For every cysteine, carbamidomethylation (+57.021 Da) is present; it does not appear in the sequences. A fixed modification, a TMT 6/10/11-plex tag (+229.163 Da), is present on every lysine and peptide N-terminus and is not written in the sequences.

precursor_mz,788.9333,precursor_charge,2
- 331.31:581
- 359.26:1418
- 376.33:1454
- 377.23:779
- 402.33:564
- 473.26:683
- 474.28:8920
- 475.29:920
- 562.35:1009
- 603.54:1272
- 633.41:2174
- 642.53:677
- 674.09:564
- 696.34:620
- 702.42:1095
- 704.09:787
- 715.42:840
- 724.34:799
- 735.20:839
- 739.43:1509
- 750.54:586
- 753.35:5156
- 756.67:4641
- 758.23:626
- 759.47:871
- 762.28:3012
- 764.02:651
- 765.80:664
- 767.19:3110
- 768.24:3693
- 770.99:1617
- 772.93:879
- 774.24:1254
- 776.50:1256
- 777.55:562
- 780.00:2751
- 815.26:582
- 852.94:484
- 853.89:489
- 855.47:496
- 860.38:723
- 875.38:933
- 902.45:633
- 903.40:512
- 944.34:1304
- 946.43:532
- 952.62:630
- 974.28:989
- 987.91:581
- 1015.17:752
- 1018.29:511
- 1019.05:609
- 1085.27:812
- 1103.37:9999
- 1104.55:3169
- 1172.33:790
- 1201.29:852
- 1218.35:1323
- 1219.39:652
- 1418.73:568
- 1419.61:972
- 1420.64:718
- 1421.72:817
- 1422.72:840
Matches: {"EN(+0.98)EVLEAWK": "very likely, 95%"}
Modified residues: deamidation on N2
Calculated mass: 1575.8550 Da
Mass error: -1.9 ppm
Intensity explained: 45%
Cleavages seen: 8 of 8
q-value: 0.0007
Protein match: Spectrin beta chain, non-erythrocytic 1 (SPTBN1, Q01082)
Location: 1886-1894
Ions assigned: 331.31 a1, 359.26 b1, 376.33 y1, 474.28 b2, 475.29 b2 iso1, 562.35 y2, 603.54 b3, 633.41 y3, 702.42 b4, 762.28 y4, 780.00 precursor-H2O 2+, 815.26 b5, 875.38 y5, 944.34 b6, 1103.37 y7, 1104.55 y7 iso1

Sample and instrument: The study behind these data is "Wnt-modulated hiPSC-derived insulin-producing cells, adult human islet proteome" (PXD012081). Organism: Homo sapiens. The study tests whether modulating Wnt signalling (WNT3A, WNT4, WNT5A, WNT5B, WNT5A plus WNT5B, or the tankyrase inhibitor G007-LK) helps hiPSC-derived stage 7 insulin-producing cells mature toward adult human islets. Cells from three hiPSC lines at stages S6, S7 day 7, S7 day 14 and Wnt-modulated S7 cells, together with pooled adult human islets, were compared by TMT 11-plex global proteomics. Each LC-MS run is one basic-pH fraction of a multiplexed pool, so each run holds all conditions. Conditions of this sample: run type: fraction series; material: hiPSC-derived pancreatic endocrine cells and adult pancreatic islets (mixed in TMT pool); extract: basic pH reversed-phase peptide fraction. The proteins were cleaved with trypsin. Spectra from Orbitrap Fusion, fragmentation method CID. MS2 resolution: low (0.5 m/z tolerance).